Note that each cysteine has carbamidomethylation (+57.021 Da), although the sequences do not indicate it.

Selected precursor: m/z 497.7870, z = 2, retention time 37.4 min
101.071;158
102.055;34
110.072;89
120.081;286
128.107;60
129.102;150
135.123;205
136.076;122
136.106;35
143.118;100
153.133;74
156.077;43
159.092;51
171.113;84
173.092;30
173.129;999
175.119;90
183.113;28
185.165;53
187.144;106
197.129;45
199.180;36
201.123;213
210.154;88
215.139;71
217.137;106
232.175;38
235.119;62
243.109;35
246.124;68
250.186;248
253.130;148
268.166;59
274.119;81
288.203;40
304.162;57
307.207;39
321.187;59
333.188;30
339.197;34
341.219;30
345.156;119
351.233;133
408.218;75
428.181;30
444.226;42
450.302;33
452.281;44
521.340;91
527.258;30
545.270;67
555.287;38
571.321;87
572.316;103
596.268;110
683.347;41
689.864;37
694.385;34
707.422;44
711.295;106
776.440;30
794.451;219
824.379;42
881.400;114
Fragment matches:
mz,ion
153.133,y1 +K(+6)
250.186,y2 +P
351.233,y3 +T
450.302,y4 +V
521.340,y5 +A
707.422,y6 +W
794.451,y7 +S
201.123,b2 +TV
545.270,b5 +SWA
135.123,y1-H2O
136.106,y1-NH3
232.175,y2-H2O
776.440,y7-H2O
183.113,b2-H2O
527.258,b5-H2O
173.129,a2
345.156,internal SWA
444.226,internal VSWA
159.092,Imm-W
Likeliest peptide: TVSWAVTPK(+6) (0.99)
Mods: a heavy SILAC label on K9; Formula: C40[13C]6H73N11O13; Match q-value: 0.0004

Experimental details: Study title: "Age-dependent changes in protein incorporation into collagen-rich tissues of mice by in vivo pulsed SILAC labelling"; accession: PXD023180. Sample species: Mus musculus. Digestion of the proteins employed trypsin. MS/MS fragmentation: HCD.